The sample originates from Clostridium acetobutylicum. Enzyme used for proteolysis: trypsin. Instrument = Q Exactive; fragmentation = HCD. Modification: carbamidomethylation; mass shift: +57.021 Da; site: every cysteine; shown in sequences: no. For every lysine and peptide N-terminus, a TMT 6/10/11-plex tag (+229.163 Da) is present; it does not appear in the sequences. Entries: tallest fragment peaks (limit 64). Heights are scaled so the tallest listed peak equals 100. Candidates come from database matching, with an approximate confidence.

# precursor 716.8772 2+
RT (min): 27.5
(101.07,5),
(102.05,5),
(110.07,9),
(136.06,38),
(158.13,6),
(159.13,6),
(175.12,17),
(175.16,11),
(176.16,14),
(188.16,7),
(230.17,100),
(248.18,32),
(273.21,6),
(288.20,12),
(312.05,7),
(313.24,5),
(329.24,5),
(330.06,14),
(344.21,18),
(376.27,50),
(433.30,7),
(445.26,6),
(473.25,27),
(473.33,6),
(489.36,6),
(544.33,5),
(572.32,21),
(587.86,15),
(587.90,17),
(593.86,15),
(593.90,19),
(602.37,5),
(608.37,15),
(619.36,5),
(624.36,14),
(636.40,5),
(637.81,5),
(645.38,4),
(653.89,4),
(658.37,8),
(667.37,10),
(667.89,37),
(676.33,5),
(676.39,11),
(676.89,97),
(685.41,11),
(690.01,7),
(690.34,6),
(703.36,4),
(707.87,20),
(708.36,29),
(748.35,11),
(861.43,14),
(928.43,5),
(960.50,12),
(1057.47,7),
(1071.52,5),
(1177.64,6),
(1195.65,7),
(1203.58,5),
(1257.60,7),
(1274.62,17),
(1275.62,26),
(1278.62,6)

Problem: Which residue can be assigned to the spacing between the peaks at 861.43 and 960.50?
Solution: The gap is 99.07, which matches valine (V), residue mass 99.07.

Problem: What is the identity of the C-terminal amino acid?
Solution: Lysine (K)

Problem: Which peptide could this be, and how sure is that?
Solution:
  NEVIY[+79.9663]EK	99%

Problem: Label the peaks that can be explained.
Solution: 102.05 immonium E; 230.17 whole tag; 344.21 b1; 376.27 y1; 445.26 a2; 473.25 b2; 544.33 a3; 572.32 b3; 667.89 parent-H3PO4²⁺; 685.41 b4; 707.87 parent-H2O²⁺; 708.36 parent-NH3²⁺; 748.35 y3; 861.43 y4; 928.43 b5; 960.50 y5; 1057.47 b6; 1071.52 y6-H2O

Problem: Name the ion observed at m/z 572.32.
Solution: The peak at m/z 572.32 is the ion b3, which here means the first 3 residues (NEV), charge 1+.

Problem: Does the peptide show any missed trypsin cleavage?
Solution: Zero.

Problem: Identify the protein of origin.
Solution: Two CBS domain containing protein (CA_C3674, Q97D09), residues 11 to 17.